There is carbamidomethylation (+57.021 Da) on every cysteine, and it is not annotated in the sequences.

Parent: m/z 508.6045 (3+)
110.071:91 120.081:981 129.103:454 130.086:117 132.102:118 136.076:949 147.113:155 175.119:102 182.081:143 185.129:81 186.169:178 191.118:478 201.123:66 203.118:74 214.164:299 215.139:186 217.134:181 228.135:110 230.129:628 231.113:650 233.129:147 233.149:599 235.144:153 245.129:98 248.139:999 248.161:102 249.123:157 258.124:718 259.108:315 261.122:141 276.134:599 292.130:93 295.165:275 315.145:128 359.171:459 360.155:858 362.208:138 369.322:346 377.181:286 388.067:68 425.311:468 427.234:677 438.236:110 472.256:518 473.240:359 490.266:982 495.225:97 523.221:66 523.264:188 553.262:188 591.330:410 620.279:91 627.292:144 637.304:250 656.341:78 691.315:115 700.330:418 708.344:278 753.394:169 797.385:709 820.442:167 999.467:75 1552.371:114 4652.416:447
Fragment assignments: 136.076 Imm-Y, 175.119 y1, 228.135 b2, 523.264 y4, 620.279 y5-NH3, 637.304 y5, 691.315 y6-NH3, 708.344 y6, 999.467 y9
Candidate sequences:
1. VQIALAGYANYQGR (prob. 90%)
Explained intensity: 11%
Bonds covered: 6 of 13
Order taken from the database: V1-Q2, I3-L5, A6-Y8, Y11-G13

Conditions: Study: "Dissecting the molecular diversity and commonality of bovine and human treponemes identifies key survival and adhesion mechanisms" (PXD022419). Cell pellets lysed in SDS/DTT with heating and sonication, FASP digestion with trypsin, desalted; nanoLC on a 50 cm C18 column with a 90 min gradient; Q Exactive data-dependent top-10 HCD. Recorded for this sample: organism: Treponema phagedenis; material: cell pellet. The sample was digested using trypsin. The instrument was Q Exactive.